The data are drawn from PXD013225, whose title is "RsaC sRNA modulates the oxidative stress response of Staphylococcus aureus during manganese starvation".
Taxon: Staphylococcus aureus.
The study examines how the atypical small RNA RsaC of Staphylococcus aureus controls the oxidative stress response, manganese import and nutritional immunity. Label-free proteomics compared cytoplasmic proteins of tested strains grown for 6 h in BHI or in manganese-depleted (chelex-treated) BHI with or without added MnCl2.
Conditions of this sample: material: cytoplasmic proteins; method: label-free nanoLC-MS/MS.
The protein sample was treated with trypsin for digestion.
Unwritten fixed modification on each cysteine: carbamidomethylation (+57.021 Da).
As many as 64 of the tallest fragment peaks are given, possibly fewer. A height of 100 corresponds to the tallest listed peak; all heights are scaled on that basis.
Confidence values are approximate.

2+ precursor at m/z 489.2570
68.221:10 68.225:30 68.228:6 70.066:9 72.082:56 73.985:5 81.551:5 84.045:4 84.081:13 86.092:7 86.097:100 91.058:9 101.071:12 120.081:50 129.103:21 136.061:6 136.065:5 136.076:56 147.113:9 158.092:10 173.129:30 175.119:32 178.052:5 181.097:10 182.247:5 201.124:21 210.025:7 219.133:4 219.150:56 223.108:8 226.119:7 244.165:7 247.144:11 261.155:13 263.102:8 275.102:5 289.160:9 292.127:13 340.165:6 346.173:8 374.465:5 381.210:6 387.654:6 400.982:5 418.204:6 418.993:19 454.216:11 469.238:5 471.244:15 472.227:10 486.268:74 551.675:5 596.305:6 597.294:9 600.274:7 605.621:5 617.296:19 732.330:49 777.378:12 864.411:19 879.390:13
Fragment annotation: 147.113 y1 +K, 261.155 y2 +N, 486.268 y4 +PQ, 777.378 y6 +YQ, 864.411 y7 +S, 201.124 b2 +LS, 129.103 y1-H2O, 469.238 y4-NH3, 597.294 y5-NH3, 346.173 b3-H2O, 173.129 a2, 70.066 immonium P, 84.045 immonium Q-NH3, 84.081 immonium K-NH3, 86.097 immonium L/I, 101.071 immonium Q, 136.076 immonium Y
Candidates, best first:
  LSYQPQNK (confidence 99%)
PTMs: none | Molecular formula: C43H68N12O14 | Theoretical neutral mass: 976.4978 Da | Mass error: +1.7 ppm | Bonds covered: 5 of 7 | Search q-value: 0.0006
Probable second peptide in the scan: VFDQAENR (2+, m/z 489.74): 175.119 y1, 247.144 b2, 289.160 y2, 418.204 y3, 617.296 y5, 732.330 y6, 879.390 y7